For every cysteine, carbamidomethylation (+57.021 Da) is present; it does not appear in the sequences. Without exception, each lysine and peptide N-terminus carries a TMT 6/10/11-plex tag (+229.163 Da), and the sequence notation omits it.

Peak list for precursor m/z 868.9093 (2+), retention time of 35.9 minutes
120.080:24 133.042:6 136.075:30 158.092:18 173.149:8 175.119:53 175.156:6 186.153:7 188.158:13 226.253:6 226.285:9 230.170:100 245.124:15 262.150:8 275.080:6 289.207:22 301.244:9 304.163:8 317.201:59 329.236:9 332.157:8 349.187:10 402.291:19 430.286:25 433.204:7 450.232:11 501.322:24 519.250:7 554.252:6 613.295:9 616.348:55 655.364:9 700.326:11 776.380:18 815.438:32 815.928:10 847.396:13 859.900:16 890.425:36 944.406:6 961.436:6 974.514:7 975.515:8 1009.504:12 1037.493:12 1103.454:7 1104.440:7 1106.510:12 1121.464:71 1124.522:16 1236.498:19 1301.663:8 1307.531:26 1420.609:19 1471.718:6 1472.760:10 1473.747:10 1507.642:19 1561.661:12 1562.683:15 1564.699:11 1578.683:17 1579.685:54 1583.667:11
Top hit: SLADCNFSYTSSR
Posterior probability: 0.99
Modified residues: only the fixed ones; Molecular formula: C70[13C]4H114N19[15N]O26S; Error: +0.1 ppm; Explained intensity: 72%; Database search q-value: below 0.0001; Protein match: Rapamycin-insensitive companion of mTOR (RICTOR, Q6R327); Protein positions: 1313-1325; Organism: Homo sapiens; Measured neutral mass: 1735.804 Da; Order taken from the database: none
Fragment matches:
imm. F 120.080
imm. C(cam) 133.042
imm. Y 136.075
y1-NH3 158.092
y1 175.119
tag ion 230.170
y2-NH3 245.124
y2 262.150
int. CN 275.080
a1 289.207
b1 317.201
y3-NH3 332.157
y3 349.187
a2 402.291
b2 430.286
y4-NH3 433.204
y4 450.232
b3 501.322
y5 613.295
b4 616.348
y6 700.326
b5 776.380
y7 847.396
precursor-H2O++ 859.900
b6 890.425
y8-NH3 944.406
y8 961.436
b7 1037.493
y9-H2O 1103.454
y9-NH3 1104.440
b8-H2O 1106.510
y9 1121.464
b8 1124.522
y10 1236.498
y11 1307.531
y12 1420.609
b12 1562.683

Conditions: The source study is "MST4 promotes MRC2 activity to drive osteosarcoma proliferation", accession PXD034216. This sample is of Homo sapiens origin. Recorded for this sample: strain: SaOS-2; material: osteosarcoma cells; tmt mix: MST4 overexpression and empty vector control, three replicates each. Cleavage enzyme: trypsin. Fragmentation by HCD; spectra measured on Orbitrap Fusion.